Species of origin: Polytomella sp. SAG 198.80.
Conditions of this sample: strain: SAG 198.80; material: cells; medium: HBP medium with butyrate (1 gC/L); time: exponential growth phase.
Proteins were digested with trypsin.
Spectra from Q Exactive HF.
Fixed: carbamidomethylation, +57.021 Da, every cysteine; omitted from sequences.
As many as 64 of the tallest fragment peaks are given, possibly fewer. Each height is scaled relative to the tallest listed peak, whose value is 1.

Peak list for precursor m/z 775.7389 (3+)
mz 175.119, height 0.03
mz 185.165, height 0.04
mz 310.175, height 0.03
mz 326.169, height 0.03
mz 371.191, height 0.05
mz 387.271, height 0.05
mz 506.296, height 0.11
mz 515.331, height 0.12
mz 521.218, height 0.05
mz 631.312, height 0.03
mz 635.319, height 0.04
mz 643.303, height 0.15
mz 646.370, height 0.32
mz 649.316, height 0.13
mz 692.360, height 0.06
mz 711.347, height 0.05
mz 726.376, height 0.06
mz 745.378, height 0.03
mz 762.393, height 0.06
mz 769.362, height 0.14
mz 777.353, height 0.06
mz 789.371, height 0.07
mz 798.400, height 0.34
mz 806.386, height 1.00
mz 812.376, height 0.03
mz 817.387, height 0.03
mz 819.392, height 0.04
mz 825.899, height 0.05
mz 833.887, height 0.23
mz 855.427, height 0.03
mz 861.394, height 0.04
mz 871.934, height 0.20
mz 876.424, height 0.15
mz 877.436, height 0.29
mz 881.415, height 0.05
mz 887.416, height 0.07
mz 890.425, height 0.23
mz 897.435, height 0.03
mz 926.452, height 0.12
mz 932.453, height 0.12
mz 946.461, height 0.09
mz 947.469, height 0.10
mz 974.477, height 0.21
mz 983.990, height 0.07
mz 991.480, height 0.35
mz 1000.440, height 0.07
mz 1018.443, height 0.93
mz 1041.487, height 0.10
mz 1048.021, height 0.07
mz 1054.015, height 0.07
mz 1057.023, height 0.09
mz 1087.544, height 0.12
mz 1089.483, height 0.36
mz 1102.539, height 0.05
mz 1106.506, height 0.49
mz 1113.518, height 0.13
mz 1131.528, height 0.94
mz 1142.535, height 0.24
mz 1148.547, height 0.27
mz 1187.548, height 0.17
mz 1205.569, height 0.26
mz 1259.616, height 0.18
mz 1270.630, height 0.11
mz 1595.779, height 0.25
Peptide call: VLEQLFPDLKTDAEGYPVYK
Posterior probability: 99%
Modified residues: none
Molecular formula: C109H165N23O33
Theoretical neutral mass: 2324.1940 Da
Intensity explained: 18%
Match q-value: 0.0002
From protein: tRNA-binding domain-containing protein (PPAR00522_LOCUS20775, A0A7S0VRF5)
Peak labels:
310.18: y2
506.30: y4
726.38: y6
855.43: y7
926.45: y8
1041.49: y9
1142.54: y10
1270.63: y11
692.36: y12^2
1595.78: y14
798.40: y14^2
871.93: y15^2
1057.02: y18^2
983.99: y17-NH3^2
1048.02: y18-H2O^2
185.17: a2